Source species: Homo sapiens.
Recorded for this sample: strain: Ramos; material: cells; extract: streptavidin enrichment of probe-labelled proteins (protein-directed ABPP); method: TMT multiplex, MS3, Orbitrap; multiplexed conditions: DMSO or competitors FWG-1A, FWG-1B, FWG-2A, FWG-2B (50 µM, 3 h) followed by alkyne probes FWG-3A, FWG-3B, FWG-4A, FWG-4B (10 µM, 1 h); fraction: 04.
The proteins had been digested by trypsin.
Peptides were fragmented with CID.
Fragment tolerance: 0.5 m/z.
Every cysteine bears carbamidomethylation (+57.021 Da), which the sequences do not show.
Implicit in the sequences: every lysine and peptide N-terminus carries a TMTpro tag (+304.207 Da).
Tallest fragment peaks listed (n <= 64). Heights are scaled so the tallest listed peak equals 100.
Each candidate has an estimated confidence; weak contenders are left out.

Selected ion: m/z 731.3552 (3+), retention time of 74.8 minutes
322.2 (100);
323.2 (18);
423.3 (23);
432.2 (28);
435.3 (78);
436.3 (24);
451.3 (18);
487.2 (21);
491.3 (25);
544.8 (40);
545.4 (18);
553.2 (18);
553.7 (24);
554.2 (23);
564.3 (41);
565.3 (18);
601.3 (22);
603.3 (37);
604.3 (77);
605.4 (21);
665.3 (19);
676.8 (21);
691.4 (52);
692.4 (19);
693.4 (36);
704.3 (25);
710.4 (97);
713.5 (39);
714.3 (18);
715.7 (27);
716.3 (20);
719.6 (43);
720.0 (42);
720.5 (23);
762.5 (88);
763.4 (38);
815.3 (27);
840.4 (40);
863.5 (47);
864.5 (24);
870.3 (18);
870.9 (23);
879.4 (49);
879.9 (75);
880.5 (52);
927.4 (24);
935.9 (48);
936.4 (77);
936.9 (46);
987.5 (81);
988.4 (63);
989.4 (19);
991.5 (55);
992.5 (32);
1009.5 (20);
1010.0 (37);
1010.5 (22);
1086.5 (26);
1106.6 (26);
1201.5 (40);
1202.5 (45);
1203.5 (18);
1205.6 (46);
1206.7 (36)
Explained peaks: 322.2 (y2+) | 762.5 (b5+) | 987.5 (y7+) | 435.3 (y3+) | 604.3 (b3+) | 936.4 (b14++) | 879.9 (b13++) | 988.4 (y7+ isotope) | 991.5 (b7+) | 691.4 (b4+) | 863.5 (b6+) | 1205.6 (b9+) | 564.3 (y4+) | 840.4 (y6+) | 544.8 (b8-H2O++) | 1201.5 (y9+) | 763.4 (b5+ isotope) | 603.3 (b9++) | 1010.0 (b15++) | 1206.7 (b9+ isotope) | 693.4 (y5+) | 992.5 (b7+ isotope) | 815.3 (b12++) | 715.7 (y11++) | 1106.6 (b8+) | 1086.5 (y8+) | 491.3 (b2+) | 864.5 (b6+ isotope) | 436.3 (y3+ isotope) | 553.7 (b8++) | 601.3 (y9++) | 605.4 (b3+ isotope) | 676.8 (b10++) | 665.3 (y10++) | 692.4 (b4+ isotope) | 565.3 (y4+ isotope)
Best hit: GEISATQDVM[Oxidation]M[Oxidation]EEIFR - secure
Mods: oxidation on M10 and oxidation on M11
Molecular formula: C86[13C]7H151N21[15N]2O33S2
Calculated monoisotopic mass: 2191.0462 Da
Backbone bonds with an ion: 14 of 15
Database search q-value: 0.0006
From protein: Bleomycin hydrolase (BLMH, Q13867)
Position in protein: 203-218
Organism: Homo sapiens
Order not fixed by the main ion series: G1-E2